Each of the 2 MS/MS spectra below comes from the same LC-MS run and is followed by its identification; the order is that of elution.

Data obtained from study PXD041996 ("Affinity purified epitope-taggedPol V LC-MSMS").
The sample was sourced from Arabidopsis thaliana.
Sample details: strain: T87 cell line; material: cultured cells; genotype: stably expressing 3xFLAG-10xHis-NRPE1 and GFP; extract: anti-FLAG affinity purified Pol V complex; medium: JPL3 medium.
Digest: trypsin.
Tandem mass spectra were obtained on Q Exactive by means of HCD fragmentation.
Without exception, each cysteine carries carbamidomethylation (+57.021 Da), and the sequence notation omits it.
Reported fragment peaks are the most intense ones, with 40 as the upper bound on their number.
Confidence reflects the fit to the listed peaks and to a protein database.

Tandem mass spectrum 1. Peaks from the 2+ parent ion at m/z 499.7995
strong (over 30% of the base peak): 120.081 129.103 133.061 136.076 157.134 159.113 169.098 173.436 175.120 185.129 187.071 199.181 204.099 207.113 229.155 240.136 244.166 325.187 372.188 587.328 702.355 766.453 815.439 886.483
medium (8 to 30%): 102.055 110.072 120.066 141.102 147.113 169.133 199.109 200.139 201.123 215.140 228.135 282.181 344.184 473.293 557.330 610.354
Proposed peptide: IAEKPLNLT [firm]
Identified fragments: 120.07 y1; 557.33 y5; 185.13 b2; 766.45 b7; 102.06 y1-H2O; 215.14 y2-H2O; 157.13 a2

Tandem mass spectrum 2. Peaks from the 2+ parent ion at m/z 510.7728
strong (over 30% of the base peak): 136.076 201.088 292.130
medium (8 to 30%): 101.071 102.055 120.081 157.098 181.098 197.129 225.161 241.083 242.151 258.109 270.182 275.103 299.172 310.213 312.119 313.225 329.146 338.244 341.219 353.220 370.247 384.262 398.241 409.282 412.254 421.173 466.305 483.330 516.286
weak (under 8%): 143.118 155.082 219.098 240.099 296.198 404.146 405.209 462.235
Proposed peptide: VGLAGLYQEA [firm]
Identified fragments: 219.10 y2; 157.10 b2; 270.18 b3; 341.22 b4; 398.24 b5; 201.09 y2-H2O; 329.15 y3-H2O; 313.23 a4; 370.25 a5; 242.15 int. GLA; 299.17 int. GLAG; 421.17 int. YQE; 462.24 int. GLYQ; 101.07 Q immonium; 102.06 E immonium; 136.08 Y immonium